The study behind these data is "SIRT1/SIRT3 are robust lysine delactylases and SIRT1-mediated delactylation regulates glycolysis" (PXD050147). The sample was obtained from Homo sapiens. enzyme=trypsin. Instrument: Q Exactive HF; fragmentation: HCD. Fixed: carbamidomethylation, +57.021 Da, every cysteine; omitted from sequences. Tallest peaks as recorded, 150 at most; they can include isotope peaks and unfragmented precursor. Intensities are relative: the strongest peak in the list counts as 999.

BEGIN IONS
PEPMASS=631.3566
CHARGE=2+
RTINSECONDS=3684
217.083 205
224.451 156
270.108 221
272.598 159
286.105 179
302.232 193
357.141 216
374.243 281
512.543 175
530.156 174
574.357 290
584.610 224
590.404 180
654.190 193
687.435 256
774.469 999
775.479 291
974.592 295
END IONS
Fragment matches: 374.243 (y3) | 574.357 (y4) | 687.435 (y5) | 774.469 (y6) | 974.592 (y8) | 270.108 (b3-H2O) | 357.141 (b4-H2O) | 217.083 (int(SE)) | 775.479 (y6 isotope)
Suggested sequence: ASESISLK[Lactyl]NLK (prob. 75%)
Measured neutral mass: 1260.699 Da